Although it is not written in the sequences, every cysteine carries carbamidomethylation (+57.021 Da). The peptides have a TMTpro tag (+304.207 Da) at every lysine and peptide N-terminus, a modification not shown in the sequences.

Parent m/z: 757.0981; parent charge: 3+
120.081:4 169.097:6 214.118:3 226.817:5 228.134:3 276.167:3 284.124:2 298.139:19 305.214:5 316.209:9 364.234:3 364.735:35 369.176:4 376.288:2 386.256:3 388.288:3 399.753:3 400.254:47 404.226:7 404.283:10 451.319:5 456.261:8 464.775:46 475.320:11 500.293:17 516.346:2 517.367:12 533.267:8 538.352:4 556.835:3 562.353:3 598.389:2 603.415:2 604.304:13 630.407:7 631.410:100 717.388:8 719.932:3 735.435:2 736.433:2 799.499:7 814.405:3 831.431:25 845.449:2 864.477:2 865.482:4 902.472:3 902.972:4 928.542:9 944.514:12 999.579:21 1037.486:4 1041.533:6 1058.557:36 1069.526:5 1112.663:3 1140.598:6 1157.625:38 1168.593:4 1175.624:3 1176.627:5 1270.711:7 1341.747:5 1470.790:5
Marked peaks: 276.167 [y2], 404.226 [y3], 533.267 [y4], 604.304 [y5], 717.388 [y6], 831.431 [y7], 944.514 [y8], 1058.557 [y9], 1157.625 [y10], 1270.711 [y11], 1341.747 [y12], 1470.790 [y13], 404.283 [b1], 517.367 [b2], 631.410 [b3], 799.499 [b5], 928.542 [b6], 999.579 [b7], 1112.663 [b8], 814.405 [y7-NH3], 1041.533 [y9-NH3], 1140.598 [y10-NH3], 376.288 [a1], 603.415 [a3], 169.097 [internal-PA], 214.118 [internal-VN], 228.134 [internal-IN], 298.139 [internal-PAE], 369.176 [internal-PAEA], 305.214 [cleaved tag]
Putative peptide: VINPAEAIVNLNLAEQTR
Match confidence: 0.99
Monoisotopic mass: 2268.2762 Da
Explained intensity: 59%
Backbone bonds with an ion: 15 of 17
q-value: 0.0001
Protein: RNA polymerase sigma factor SigA (rpoD, Q6MR57)
Protein positions: 524-541
Organism: Bdellovibrio bacteriovorus
Observed mass: 2268.272 Da

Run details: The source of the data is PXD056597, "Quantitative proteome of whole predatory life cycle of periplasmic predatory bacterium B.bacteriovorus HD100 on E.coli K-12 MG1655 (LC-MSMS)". Sample species: Bdellovibrio bacteriovorus HD100. Experimental condition: strain: HD100 and K-12 MG1655; material: cell pellet; genotype: wild type; medium: Ca/HEPES buffer. The protein sample was treated with trypsin for digestion. Instrument | Orbitrap Fusion Lumos.